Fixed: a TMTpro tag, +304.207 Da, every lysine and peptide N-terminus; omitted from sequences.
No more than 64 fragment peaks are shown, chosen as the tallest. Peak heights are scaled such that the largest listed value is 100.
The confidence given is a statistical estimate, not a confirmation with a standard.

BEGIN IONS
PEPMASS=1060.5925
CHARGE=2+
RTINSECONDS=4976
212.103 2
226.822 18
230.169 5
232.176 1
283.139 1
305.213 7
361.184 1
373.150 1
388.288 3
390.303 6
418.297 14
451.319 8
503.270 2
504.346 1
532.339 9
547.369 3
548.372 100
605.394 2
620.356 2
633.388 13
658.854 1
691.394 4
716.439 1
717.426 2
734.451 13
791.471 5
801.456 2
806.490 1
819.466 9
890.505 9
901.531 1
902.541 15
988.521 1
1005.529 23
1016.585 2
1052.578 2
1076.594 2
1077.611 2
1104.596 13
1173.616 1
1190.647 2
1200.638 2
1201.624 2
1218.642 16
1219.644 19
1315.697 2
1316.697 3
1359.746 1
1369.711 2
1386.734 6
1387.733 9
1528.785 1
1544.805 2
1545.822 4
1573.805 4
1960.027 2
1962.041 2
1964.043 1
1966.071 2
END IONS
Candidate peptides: {"INTWADVNPAWPK": "99%"}
Molecular formula: C87[13C]14H152N20[15N]4O25
Intensity explained: 83%
Protein's organism: Bdellovibrio bacteriovorus
Assigned peaks: 212.103 int NP | 283.139 int NPA | 305.213 cleaved tag | 373.150 int WAD | 390.303 a1 | 418.297 b1 | 451.319 y1 | 504.346 a2 | 532.339 b2 | 548.372 y2 | 605.394 a3 | 633.388 b3 | 716.439 y3-H2O | 717.426 y3-NH3 | 734.451 y3 | 791.471 a4 | 801.456 b4-H2O | 819.466 b4 | 890.505 b5 | 902.541 y5 | 1005.529 b6 | 1016.585 y6 | 1104.596 b7 | 1190.647 a8 | 1200.638 b8-H2O | 1201.624 b8-NH3 | 1218.642 b8 | 1219.644 b8 isotope | 1315.697 b9 | 1316.697 b9 isotope | 1369.711 b10-NH3 | 1386.734 b10 | 1387.733 b10 isotope

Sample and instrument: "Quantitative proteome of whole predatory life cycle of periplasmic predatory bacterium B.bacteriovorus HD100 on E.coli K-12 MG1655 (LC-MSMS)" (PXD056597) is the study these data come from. Species of origin: Bdellovibrio bacteriovorus HD100. Conditions of this sample: strain: HD100 and K-12 MG1655; material: cell pellet; genotype: wild type; medium: Ca/HEPES buffer. Peptides were generated by digestion with trypsin. The measurements were made on Orbitrap Fusion Lumos.